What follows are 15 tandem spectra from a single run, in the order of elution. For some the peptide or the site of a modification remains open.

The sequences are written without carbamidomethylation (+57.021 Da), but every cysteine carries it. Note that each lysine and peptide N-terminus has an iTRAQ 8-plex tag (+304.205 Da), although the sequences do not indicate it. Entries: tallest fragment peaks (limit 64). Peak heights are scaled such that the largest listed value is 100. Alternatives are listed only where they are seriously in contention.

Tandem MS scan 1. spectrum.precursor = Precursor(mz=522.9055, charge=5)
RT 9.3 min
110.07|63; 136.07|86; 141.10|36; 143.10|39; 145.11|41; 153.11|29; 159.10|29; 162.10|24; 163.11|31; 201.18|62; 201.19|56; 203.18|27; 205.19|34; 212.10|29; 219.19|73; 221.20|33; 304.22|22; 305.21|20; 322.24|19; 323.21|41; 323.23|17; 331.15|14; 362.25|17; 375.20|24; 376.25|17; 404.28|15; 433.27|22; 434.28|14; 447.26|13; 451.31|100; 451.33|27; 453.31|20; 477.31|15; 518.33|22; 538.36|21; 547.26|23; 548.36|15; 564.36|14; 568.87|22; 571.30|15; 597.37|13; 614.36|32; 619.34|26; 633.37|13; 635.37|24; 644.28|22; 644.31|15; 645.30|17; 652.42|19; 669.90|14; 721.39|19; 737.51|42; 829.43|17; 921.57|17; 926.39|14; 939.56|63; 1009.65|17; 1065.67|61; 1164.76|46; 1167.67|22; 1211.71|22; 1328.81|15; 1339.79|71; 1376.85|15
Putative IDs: no peptide assigned

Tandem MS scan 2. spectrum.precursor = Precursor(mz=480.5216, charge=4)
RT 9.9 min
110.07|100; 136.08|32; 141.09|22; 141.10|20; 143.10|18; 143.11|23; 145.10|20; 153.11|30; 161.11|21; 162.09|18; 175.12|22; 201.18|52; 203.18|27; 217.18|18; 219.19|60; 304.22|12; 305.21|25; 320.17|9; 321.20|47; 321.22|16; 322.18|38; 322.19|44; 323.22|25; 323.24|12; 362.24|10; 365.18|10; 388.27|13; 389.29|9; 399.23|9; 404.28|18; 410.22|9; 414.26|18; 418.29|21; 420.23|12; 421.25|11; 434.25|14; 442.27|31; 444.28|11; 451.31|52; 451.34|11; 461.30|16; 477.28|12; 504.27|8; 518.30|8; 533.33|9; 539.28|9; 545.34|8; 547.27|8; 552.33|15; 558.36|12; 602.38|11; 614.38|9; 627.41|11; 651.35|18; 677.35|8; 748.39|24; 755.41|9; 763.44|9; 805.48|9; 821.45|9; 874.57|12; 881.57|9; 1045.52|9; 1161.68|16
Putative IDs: {"HKPAEPTIDFR": "high"}
Marked peaks: 110.07 = Imm-H, 175.12 = y1, 305.21 = cleaved tag, 322.19 = y2, 414.26 = a1, 442.27 = b1, 533.33 = b9 3+, 651.35 = y5, 748.39 = y6, 874.57 = b2, 1045.52 = y9

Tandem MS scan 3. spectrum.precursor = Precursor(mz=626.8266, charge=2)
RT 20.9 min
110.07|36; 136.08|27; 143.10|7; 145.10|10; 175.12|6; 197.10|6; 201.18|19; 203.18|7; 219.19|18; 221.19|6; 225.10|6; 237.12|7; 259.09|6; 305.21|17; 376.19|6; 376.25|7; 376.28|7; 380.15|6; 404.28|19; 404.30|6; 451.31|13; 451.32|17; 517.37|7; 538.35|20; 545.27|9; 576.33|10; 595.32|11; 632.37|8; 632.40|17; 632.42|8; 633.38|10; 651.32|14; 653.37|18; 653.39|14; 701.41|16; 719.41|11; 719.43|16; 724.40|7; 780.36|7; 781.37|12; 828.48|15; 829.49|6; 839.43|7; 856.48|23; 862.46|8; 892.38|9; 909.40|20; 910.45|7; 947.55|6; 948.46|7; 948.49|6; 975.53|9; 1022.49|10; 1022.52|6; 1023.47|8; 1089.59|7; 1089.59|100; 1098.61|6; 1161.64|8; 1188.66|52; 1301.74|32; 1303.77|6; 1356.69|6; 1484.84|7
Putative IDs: unknown
Seems to contain ions of: VLDSHIEEQFGSGR, charge 3, m/z 626.65; its peaks: 175.12 = y1, 376.19 = y4, 517.37 = b2, 632.40 = b3, 651.32 = y6, 719.43 = b4, 780.36 = y7, 856.48 = b5, 909.40 = y8, 1022.49 = y9, 1098.61 = b7

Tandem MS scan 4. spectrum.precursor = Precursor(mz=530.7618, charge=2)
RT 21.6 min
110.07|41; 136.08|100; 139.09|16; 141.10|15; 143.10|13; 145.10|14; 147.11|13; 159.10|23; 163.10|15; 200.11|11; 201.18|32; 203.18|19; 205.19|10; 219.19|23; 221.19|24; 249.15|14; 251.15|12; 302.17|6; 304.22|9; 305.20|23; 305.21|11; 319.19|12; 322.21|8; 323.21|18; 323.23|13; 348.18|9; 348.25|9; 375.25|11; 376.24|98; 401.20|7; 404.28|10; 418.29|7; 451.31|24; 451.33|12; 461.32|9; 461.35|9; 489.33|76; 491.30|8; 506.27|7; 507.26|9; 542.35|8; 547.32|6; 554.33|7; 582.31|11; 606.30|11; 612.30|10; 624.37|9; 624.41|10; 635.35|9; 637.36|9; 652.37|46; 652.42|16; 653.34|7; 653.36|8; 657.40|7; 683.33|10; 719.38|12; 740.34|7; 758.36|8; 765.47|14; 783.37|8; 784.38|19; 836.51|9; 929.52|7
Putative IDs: unassigned

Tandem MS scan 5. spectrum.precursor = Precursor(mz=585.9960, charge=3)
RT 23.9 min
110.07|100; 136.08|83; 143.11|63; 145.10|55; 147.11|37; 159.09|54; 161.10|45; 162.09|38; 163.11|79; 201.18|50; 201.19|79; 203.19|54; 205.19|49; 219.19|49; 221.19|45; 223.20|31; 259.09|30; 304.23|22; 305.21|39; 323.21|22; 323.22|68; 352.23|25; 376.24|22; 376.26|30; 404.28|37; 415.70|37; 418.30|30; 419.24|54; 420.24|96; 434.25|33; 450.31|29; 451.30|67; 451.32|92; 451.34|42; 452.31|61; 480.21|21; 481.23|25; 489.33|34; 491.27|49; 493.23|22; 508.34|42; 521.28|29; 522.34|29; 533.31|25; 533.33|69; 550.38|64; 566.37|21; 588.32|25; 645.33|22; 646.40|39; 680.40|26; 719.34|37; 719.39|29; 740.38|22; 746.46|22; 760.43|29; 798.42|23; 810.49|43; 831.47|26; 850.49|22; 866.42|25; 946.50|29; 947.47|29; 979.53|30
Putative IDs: {"DLLGGADPYVK": "high"}
Marked peaks: 136.08 = Imm-Y, 305.21 = cleaved tag, 420.24 = b1, 451.32 = y1, 533.33 = b2, 550.38 = y2, 646.40 = b3, 760.43 = b5, 810.49 = y4, 831.47 = b6, 946.50 = b7, 979.53 = y6-NH3

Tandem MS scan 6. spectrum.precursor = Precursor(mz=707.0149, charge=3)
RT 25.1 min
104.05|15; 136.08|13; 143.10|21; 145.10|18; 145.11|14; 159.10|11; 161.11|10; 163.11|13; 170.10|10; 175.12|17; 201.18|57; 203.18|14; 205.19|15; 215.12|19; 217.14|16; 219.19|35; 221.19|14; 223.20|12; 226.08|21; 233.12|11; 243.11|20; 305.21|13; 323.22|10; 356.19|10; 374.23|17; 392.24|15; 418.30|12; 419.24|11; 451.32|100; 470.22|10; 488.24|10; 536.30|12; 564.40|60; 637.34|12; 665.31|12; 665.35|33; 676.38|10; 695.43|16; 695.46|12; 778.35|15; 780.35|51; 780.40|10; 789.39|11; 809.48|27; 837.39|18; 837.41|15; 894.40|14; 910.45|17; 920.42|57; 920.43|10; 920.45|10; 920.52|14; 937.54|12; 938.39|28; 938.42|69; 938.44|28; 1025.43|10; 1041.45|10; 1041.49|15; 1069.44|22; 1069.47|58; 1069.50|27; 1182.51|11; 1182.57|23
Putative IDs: {"NSVANEDFENDEK": "moderate", "LTCFLNQM[Oxidation]DTRMLR": "very low"}
Marked peaks (top candidate): 305.21 = cleaved tag, 419.24 = b1, 451.32 = y1, 665.31 = y8 2+, 676.38 = b4, 920.45 = y5-H2O, 938.44 = y5, 1182.57 = y7-H2O

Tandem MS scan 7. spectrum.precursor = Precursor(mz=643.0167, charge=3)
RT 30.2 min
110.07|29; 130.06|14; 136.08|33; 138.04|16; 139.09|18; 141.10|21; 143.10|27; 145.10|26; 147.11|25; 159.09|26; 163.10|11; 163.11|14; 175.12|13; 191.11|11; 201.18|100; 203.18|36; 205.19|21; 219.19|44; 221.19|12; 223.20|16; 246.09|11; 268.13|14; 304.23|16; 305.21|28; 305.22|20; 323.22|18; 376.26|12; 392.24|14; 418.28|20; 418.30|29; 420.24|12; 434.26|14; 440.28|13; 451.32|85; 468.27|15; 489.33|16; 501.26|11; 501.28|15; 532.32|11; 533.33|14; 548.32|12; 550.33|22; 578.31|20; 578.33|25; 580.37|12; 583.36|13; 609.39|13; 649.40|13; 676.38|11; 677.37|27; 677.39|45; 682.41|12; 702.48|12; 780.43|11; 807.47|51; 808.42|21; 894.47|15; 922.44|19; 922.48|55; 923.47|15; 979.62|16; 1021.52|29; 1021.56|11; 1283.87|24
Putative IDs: {"SWVMNVVPTSAK": "high"}
Marked peaks: 159.09 = Imm-W, 305.21 = y3 2+, 392.24 = b1, 451.32 = y1, 550.33 = a2, 578.33 = b2, 609.39 = y3, 649.40 = a3, 677.39 = b3, 780.43 = a4, 807.47 = y5, 808.42 = b4, 894.47 = a5, 922.48 = b5, 923.47 = b5 M+1, 1021.56 = b6

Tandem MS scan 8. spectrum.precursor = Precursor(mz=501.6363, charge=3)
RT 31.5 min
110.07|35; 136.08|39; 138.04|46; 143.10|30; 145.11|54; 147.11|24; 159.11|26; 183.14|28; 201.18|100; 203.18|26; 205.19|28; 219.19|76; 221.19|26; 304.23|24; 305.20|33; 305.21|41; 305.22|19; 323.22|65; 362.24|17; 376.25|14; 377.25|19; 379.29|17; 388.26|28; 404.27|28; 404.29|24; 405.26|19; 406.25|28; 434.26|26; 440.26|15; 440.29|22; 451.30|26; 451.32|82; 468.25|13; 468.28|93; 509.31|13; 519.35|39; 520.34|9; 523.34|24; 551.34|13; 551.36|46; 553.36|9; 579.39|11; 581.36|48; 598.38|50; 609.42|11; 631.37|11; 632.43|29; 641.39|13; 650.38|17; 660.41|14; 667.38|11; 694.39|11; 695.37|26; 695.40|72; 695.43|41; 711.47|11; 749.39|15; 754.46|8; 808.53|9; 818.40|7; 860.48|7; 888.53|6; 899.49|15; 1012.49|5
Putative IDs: {"YLNPLFK": "high"}
Marked peaks: 136.08 = Imm-Y, 305.21 = cleaved tag, 440.29 = a1, 451.32 = y1, 468.28 = b1, 553.36 = a2, 581.36 = b2, 598.38 = y2, 695.40 = b3, 711.47 = y3, 808.53 = y4, 888.53 = b5-NH3

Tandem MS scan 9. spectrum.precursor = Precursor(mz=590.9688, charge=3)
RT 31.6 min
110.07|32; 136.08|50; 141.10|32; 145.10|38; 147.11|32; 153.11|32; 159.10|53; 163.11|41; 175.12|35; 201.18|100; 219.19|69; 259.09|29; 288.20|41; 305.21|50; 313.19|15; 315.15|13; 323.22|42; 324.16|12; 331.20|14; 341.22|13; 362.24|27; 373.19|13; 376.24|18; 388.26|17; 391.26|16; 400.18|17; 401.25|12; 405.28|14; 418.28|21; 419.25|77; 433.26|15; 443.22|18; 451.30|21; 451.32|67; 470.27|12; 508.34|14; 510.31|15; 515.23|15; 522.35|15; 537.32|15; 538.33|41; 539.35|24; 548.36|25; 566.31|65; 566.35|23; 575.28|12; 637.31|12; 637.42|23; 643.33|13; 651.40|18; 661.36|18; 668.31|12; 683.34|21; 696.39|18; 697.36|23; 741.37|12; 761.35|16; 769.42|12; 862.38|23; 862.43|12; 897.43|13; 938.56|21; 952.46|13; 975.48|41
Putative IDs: {"NFMVLTNDEDLR": "high"}
Marked peaks: 175.12 = y1, 288.20 = y2, 305.21 = cleaved tag, 315.15 = y5-H2O 2+, 324.16 = y5 2+, 391.26 = a1, 419.25 = b1, 515.23 = y4-NH3, 538.33 = a2, 566.31 = b2, 668.31 = y11-NH3 2+, 697.36 = b3, 761.35 = y6, 862.38 = y7, 975.48 = y8

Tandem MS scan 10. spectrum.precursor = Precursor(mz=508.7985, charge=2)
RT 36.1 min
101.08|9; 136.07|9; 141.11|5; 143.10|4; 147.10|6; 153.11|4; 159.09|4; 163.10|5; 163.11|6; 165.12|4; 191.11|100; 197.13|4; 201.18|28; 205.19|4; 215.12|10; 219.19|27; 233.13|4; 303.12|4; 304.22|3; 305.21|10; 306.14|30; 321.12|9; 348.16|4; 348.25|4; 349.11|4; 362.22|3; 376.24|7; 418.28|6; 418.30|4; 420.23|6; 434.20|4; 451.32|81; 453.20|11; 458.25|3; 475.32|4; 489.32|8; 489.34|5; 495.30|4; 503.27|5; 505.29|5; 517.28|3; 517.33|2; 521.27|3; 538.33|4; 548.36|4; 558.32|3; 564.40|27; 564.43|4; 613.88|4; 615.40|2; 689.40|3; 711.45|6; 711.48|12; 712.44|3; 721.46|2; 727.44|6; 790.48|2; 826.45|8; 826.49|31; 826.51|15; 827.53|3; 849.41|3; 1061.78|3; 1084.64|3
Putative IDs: {"LPPDVTA": "very low"}
Marked peaks: 191.11 = y2, 305.21 = cleaved tag, 418.30 = b1, 727.44 = b4, 826.49 = b5

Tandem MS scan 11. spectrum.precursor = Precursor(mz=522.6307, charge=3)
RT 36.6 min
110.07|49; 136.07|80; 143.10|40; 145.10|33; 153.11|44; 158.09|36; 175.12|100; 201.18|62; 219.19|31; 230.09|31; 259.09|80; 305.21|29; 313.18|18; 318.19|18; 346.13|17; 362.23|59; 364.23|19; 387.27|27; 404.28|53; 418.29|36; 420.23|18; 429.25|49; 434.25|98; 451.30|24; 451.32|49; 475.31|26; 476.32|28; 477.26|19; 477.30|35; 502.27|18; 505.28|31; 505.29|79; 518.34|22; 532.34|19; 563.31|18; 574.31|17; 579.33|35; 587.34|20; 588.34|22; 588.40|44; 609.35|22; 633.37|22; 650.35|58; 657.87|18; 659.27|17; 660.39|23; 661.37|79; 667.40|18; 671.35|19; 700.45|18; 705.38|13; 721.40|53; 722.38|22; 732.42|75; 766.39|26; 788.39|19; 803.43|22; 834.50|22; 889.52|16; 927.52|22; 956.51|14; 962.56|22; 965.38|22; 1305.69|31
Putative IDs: {"EAVGALAAQYLR": "very high"}
Marked peaks: 136.07 = Imm-Y, 158.09 = y1-NH3, 175.12 = y1, 305.21 = cleaved tag, 313.18 = int. GALA, 434.25 = b1, 477.30 = a2, 505.29 = b2, 579.33 = y4, 650.35 = y5, 661.37 = b4, 721.40 = y6, 732.42 = b5, 834.50 = y7, 962.56 = y9

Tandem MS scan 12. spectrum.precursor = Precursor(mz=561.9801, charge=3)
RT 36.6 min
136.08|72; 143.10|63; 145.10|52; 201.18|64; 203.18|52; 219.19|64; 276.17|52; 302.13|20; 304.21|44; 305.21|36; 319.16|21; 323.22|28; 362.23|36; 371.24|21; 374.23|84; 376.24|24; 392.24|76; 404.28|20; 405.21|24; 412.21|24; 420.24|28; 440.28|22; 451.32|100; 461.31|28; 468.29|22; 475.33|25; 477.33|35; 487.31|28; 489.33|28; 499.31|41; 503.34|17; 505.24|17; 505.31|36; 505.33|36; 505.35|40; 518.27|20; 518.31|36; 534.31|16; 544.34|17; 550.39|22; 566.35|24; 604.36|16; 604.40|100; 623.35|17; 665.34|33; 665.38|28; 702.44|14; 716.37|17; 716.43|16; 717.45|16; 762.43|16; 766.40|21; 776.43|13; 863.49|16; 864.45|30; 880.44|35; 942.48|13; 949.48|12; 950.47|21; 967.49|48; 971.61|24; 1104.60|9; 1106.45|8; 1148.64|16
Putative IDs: {"SLVLSNTFLETR": "very high"}
Marked peaks: 276.17 = y2, 305.21 = cleaved tag, 392.24 = b1, 405.21 = y3, 477.33 = a2, 487.31 = b2-H2O, 505.33 = b2, 518.31 = y4, 604.40 = b3, 665.38 = y5, 766.40 = y6, 880.44 = y7, 949.48 = y8-H2O, 950.47 = y8-NH3, 967.49 = y8, 1148.64 = b8-H2O

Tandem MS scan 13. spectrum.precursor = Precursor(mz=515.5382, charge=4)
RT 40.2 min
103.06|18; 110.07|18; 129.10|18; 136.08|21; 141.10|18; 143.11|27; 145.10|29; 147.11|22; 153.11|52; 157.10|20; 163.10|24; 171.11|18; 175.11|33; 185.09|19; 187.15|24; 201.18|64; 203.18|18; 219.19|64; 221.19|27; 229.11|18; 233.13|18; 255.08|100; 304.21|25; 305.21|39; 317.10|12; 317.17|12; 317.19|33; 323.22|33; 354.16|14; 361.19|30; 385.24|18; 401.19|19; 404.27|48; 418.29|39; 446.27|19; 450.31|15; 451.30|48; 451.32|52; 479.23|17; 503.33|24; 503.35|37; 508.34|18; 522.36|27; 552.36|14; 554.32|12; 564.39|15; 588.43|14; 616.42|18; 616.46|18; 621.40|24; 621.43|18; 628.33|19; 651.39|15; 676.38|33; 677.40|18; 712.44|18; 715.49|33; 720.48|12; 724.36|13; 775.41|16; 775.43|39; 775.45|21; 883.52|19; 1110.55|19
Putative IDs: {"VVLVFSPACMEAK": "high"}
Marked peaks: 305.21 = cleaved tag, 317.19 = y3-H2O 2+, 404.27 = b1, 451.32 = y1, 503.35 = b2, 522.36 = y2, 588.43 = a3, 616.42 = b3, 651.39 = y3, 715.49 = b4, 1110.55 = y7

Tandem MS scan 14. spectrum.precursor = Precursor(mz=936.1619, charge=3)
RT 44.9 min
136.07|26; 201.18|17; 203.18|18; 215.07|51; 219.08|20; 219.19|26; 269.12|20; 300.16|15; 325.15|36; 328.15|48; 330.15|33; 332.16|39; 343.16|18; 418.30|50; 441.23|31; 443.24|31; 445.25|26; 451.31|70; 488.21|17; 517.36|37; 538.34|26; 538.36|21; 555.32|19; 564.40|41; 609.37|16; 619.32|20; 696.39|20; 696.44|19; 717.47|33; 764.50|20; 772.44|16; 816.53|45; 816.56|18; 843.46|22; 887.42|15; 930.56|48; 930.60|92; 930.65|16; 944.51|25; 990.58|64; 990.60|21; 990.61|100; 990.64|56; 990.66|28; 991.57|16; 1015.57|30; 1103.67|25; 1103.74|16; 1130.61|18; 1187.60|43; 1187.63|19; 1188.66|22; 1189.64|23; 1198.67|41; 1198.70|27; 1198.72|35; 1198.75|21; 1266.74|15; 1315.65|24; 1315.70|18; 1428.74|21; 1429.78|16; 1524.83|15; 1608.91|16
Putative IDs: unidentified

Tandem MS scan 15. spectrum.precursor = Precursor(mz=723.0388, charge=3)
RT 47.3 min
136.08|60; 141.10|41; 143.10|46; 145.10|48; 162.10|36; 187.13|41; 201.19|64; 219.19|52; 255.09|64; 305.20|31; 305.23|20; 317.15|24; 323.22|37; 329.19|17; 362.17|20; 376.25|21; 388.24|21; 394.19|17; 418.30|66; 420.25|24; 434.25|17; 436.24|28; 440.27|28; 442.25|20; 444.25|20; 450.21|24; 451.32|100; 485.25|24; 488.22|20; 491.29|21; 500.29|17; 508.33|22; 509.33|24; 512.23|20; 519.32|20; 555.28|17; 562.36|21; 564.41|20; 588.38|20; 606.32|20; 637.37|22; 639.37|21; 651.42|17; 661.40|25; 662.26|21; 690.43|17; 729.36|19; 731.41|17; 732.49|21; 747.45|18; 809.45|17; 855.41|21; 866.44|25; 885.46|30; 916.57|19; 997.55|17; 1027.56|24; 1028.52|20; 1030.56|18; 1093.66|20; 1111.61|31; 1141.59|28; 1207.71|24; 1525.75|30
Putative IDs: not identified

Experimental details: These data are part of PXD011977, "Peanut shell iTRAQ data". Organism(s): Arachis hypogaea. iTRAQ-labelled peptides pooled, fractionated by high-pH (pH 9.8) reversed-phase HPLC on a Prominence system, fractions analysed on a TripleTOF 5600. The peptides come from proteins digested with trypsin. The data come from TripleTOF 5600.